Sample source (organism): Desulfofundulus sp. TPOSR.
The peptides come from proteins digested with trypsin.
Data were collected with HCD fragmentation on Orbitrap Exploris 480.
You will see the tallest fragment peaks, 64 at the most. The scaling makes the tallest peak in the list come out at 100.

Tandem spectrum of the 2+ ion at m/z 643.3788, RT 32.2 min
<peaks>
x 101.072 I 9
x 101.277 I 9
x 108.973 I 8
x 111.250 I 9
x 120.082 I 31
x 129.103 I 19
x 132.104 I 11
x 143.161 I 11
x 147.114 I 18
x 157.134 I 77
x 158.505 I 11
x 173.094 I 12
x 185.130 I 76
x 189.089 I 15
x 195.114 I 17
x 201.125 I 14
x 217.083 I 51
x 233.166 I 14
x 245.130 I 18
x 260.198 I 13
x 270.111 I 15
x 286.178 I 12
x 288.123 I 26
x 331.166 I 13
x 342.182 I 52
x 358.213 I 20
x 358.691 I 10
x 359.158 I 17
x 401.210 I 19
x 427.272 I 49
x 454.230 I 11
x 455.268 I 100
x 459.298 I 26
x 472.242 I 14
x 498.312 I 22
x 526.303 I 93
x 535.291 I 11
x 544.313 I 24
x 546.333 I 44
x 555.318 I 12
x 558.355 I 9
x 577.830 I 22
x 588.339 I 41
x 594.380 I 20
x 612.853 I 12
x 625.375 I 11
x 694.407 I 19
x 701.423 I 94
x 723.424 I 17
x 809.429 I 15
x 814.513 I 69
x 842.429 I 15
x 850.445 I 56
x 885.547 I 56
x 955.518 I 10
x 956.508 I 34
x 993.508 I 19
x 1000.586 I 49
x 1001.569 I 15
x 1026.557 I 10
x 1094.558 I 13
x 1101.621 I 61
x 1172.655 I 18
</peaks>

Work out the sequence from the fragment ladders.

The neutral mass calculated from the precursor m/z 643.3788 and charge 2+ is 1284.743 Da.

y ions in order from the C-terminus, measured from water plus a proton (19.018):
y1 147.114: +128.096 = K
y2 260.198: +113.084 = L/I
y4 459.298: +199.100 = a gap that may be A + Q (this step gives no order)
y5 588.339: +129.041 = E
y6 701.423: +113.084 = L/I
y7 814.513: +113.090 = L/I
y8 885.547: +71.034 = A
y9 1000.586: +115.039 = D
y10 1101.621: +101.035 = T
y11 1172.655: +71.034 = A
Going from the last y ion to the whole peptide (MH+): 113.10 = L/I

b ladder from the N-terminus, baseline proton = 1.007:
b2 185.130: +184.123 = a gap that may be A + L/I (this step gives no order)
b3 286.178: +101.048 = T
b4 401.210: +115.032 = D
b5 472.242: +71.032 = A
b(n) 955.518: +483.276 = a gap that this step does not resolve
b(n) 1026.557: +71.039 = A
Gap from the last b ion to MH+ - H2O: 241.18 = a gap that may be K + L/I (this step gives no order)

From b 955.518, y 459.298 and the neutral mass: 128.06 = Q

LATDALLEQAIK is the matched peptide, and its calculated mass is 1284.729 Da. The ladders do not distinguish L from I.

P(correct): 0.99
What each peak is: 101.07 (imm Q), 129.10 (y1-H2O+), 147.11 (y1+), 157.13 (a2+), 173.09 (int(AT)), 185.13 (b2+), 189.09 (int(TD-CO)), 217.08 (int(TD)), 260.20 (y2+), 270.11 (int(ATD-H2O)), 286.18 (b3+), 288.12 (int(ATD)), 359.16 (int(ATDA)), 401.21 (b4+), 454.23 (b5-H2O+), 459.30 (y4+), 472.24 (b5+), 577.83 (y11-H2O++), 588.34 (y5+), 701.42 (y6+), 814.51 (y7+), 885.55 (y8+), 955.52 (b9+), 1000.59 (y9+), 1026.56 (b10+), 1101.62 (y10+), 1172.66 (y11+)